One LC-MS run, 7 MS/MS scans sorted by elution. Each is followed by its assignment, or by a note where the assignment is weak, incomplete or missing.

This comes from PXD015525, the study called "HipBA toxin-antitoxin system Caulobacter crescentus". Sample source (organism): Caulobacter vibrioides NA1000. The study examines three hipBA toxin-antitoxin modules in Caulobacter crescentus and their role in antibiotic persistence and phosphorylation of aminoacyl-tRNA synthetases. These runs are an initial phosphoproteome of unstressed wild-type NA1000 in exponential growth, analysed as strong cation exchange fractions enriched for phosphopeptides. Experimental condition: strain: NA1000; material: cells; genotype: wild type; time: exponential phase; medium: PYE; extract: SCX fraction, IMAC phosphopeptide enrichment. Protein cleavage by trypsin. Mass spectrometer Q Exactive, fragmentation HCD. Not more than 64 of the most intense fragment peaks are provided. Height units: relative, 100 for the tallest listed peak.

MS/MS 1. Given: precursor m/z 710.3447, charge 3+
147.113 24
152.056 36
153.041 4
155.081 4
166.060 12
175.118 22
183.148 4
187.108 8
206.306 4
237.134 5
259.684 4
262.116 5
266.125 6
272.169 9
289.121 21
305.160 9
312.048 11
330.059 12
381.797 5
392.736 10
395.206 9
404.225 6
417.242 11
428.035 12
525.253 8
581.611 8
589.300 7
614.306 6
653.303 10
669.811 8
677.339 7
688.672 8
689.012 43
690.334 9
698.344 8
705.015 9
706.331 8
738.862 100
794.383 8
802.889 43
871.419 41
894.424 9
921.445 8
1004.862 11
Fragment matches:
- y1 +R, 175.118
- y3 +IE, 417.242
- y6 +ASD, 690.334
- y14^2+, 738.862
- y15^2+ +Q, 802.889
- y16^2+ +H, 871.419
- y17^3+ +V, 614.306
- b2 +[Formyl]-IM[Oxidation], 289.121
- b4 +VH, 525.253
- b5 +Q, 653.303
- b8 +PSG, 894.424
- y15-NH3^2+, 794.383
- p-CH4SO^3+, 689.012
- internal VH, 237.134
- internal GGF, 262.116
- internal HQ, 266.125
Proposed sequence: [Formyl]-IM[Oxidation]VHQPSGGFRGQASDIER (0.35); or something unlisted (0.65)

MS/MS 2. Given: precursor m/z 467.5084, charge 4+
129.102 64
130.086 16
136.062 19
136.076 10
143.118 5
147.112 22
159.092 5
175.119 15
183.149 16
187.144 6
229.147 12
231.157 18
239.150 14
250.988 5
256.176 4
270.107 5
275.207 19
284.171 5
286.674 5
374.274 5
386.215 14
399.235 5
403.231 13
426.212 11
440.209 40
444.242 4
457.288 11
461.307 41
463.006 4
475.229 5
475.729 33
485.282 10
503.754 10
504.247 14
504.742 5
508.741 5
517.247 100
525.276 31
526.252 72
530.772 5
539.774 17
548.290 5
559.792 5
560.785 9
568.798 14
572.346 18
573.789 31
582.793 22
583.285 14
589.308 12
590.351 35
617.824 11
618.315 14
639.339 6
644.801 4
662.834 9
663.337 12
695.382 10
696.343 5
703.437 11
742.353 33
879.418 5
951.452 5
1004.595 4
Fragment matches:
- y1 +K, 147.112
- y2 +K, 275.207
- y3 +V, 374.274
- y4 +S, 461.307
- y4^2+, 231.157
- y5 +E, 590.351
- y6 +L, 703.437
- b3 +[Formyl]-TIR, 399.235
- b6 +PMD, 742.353
- b7 +H, 879.418
- b7^2+, 440.209
- b8^2+ +A, 475.729
- b9^2+ +T, 526.252
- b10^2+ +I, 582.793
- b11^2+ +L, 639.339
- y1-H2O, 129.102
- y1-NH3, 130.086
- y5-H2O, 572.346
- y5-H2O^2+, 286.674
- b9-H2O^2+, 517.247
- b10-H2O^2+, 573.789
- p-H2O^4+, 463.006
- internal ESVK, 444.242
Proposed sequence: [Formyl]-TIRPMDHATILESVKK (0.85); or something unlisted (0.15)

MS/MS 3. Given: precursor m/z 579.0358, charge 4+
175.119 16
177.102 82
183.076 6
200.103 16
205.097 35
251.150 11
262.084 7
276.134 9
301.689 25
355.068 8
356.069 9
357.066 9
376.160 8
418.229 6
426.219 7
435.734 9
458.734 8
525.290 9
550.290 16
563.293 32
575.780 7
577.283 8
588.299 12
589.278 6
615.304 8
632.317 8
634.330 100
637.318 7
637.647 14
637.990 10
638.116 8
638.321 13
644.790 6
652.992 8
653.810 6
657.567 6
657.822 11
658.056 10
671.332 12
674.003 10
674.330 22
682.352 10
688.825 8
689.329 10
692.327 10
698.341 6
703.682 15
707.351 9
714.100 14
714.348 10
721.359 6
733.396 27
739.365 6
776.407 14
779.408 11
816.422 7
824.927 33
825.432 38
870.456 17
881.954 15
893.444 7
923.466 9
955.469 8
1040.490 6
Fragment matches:
- y1 +R, 175.119
- y4 +GIW[Dioxidation], 563.293
- y5 +A, 634.330
- y6 +V, 733.396
- y7 +H, 870.456
- y7^2+, 435.734
- y11^2+, 671.332
- y13^2+ +PI, 776.407
- y14^2+ +P, 824.927
- y14^3+, 550.290
- y15^2+ +N, 881.954
- y15^3+, 588.299
- y16^2+ +M[Oxidation], 955.469
- y16^3+, 637.318
- y18^3+ +AQ, 703.682
- b2 +GF, 205.097
- b3 +A, 276.134
- y2-NH3, 376.160
- y14-NH3^2+, 816.422
- y16-CH4SO^2+, 923.466
- a2, 177.102
- internal AQ, 200.103
- internal M[Oxidation]N, 262.084
- internal PIREAD, 682.352
- y16^3+ 13C, 637.647
- y14^2+ 13C, 825.432
Proposed sequence: GFAQM[Oxidation]NPPIREADHVAGIW[Dioxidation]R (0.90)

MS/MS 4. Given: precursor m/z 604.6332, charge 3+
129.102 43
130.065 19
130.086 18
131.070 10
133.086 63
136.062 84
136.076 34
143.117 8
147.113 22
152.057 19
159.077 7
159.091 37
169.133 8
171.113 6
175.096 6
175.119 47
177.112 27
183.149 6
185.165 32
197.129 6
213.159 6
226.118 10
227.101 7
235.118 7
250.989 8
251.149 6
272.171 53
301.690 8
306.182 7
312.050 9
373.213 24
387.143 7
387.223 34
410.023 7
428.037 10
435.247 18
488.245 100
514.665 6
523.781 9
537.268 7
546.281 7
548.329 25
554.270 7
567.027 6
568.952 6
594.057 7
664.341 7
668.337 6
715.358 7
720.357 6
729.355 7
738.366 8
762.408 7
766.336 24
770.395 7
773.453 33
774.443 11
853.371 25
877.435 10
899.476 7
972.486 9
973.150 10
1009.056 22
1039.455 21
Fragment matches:
- y1 +R, 175.119
- y4 +PSE, 488.245
- y6 +YD, 766.336
- y7 +S, 853.371
- y8 +W, 1039.455
- b3 +[Formyl]-LHR, 435.247
- b4 +L, 548.329
- b6 +PQ, 773.453
- b6^2+, 387.223
- b8^2+ +WS, 523.781
- b2-H2O^2+, 131.070
- a2, 251.149
- imm Y, 136.076
- imm W, 159.091
Proposed sequence: [Formyl]-LHRLPQWSYDPSER (0.75); or something unlisted (0.25)

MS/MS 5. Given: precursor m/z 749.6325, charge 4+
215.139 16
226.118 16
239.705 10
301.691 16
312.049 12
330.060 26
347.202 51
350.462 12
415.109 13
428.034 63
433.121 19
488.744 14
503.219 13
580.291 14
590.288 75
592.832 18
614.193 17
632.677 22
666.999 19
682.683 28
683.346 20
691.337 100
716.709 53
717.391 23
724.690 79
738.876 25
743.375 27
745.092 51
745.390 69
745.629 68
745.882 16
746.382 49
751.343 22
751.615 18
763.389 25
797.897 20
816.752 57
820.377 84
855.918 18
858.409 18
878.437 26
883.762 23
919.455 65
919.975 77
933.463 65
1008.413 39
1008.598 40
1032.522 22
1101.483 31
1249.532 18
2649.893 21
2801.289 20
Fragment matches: nothing assigned
Proposed sequence: none found

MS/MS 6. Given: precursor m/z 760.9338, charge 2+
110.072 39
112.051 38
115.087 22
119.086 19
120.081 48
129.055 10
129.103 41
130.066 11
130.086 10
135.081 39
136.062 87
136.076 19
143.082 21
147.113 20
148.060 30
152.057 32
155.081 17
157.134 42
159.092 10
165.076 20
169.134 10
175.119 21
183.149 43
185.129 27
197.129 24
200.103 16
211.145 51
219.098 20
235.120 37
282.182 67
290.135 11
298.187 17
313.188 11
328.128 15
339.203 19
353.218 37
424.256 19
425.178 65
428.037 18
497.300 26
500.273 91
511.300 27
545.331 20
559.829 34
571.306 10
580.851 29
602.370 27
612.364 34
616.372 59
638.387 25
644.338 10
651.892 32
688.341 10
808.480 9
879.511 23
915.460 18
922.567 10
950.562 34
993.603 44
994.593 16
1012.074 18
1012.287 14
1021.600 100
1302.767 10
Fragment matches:
- y1 +E, 148.060
- y2 +A, 219.098
- y3 +A, 290.135
- y5 +PL, 500.273
- y6 +A, 571.306
- b2 +[Formyl]-LR, 298.187
- b4 +WK, 612.364
- b6 +PV, 808.480
- b7 +A, 879.511
- b8 +A, 950.562
- b9 +A, 1021.600
- b9^2+, 511.300
- b10^2+ +P, 559.829
- b11^2+ +L, 616.372
- b12 +A, 1302.767
- b12^2+, 651.892
- a8, 922.567
- a9, 993.603
- internal APL, 282.182
- internal VAAA, 313.188
- internal PVAA, 339.203
- internal AAPL, 353.218
- imm W, 159.092
Proposed sequence: [Formyl]-LRWKPVAAAPLAAE (0.35); or something unlisted (0.65)

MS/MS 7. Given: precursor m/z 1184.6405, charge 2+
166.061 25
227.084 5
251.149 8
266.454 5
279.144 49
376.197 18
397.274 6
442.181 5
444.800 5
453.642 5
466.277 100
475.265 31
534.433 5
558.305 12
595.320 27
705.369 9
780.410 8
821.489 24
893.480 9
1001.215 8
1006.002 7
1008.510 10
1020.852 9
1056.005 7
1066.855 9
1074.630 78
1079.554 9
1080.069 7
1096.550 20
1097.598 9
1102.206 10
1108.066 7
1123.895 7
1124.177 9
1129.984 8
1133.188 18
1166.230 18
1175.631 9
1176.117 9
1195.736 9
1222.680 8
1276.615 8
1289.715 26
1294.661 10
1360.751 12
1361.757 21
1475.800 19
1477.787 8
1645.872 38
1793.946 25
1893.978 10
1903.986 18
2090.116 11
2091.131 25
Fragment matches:
- y4, 466.277
- y5 +E, 595.320
- y7 +LI, 821.489
- y10 +PGV, 1074.630
- y12 +SQ, 1289.715
- y13 +A, 1360.751
- y14 +D, 1475.800
- y16 +GL, 1645.872
- y18 +TF, 1893.978
- y20 +PV, 2090.116
- b1 +[Formyl]-H, 166.061
- b2 +L, 279.144
- b3 +P, 376.197
- b4 +V, 475.265
- b7 +TFG, 780.410
- b8 +L, 893.480
- b9 +D, 1008.510
- b10 +A, 1079.554
- b12 +SQ, 1294.661
- b5-H2O, 558.305
- b6-H2O, 705.369
- b12-H2O, 1276.615
- a2, 251.149
- p-H2O^2+, 1175.631
- p-NH3^2+, 1176.117
- y20 13C, 2091.131
Proposed sequence: [Formyl]-HLPVTFGLDASQPGVLIEPPRP (0.85); or something unlisted (0.15)